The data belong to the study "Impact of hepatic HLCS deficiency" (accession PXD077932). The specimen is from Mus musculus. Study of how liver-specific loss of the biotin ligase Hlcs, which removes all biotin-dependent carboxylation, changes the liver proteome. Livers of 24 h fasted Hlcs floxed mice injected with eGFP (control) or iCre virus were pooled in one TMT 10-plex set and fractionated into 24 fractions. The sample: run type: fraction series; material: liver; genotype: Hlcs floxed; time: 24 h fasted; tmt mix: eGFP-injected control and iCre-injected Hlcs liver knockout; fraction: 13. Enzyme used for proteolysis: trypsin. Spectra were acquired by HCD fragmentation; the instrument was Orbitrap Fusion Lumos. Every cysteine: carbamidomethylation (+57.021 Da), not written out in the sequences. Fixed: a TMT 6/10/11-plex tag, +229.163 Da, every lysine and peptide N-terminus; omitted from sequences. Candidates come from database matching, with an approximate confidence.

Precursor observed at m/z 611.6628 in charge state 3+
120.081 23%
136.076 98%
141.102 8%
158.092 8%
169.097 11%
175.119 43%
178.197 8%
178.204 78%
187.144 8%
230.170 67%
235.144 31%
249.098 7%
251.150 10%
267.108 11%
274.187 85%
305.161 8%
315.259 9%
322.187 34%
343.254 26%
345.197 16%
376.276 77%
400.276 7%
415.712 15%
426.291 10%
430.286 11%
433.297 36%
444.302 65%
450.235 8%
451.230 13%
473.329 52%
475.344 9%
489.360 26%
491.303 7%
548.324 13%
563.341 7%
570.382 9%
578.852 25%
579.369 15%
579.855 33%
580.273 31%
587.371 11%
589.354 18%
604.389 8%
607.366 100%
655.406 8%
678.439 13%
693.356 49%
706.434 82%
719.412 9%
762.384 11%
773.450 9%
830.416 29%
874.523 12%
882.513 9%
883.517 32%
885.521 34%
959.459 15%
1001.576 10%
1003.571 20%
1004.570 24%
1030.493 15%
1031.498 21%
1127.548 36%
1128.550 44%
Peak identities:
m/z 175.119: y_1
m/z 322.187: y_2
m/z 451.230: y_3
m/z 580.273: y_4
m/z 693.356: y_5
m/z 830.416: y_6
m/z 415.712: y_6++
m/z 959.459: y_7
m/z 1030.493: y_8
m/z 1127.548: y_9
m/z 343.254: b_1
m/z 444.302: b_2
m/z 607.366: b_3
m/z 706.434: b_4
m/z 874.523: b_6
m/z 1003.571: b_7
m/z 158.092: y_1-NH3
m/z 305.161: y_2-NH3
m/z 426.291: b_2-H2O
m/z 589.354: b_3-H2O
m/z 315.259: a_1
m/z 579.369: a_3
m/z 678.439: a_4
m/z 141.102: int PA-CO
m/z 169.097: int PA
m/z 249.098: int EH-H2O
m/z 251.150: int HL
m/z 267.108: int EH
m/z 120.081: imm. F
m/z 136.076: imm. Y
m/z 230.170: intact tag
m/z 1004.570: b_7 iso1
m/z 1128.550: y_9 iso1
Candidates:
#1 ITYVPAEHLEEFR | very strong
Modified residues: only the fixed ones
Elemental formula: C82[13C]4H130N19[15N]O24
Calculated mass: 1831.9671 Da
Precursor mass error: -0.3 ppm
Explained intensity: 58%
Protein: Multiple PDZ domain protein (Mpdz, Q8VBX6)
Residues: 1074-1086
Species: Mus musculus
Order not shown by the fragments: none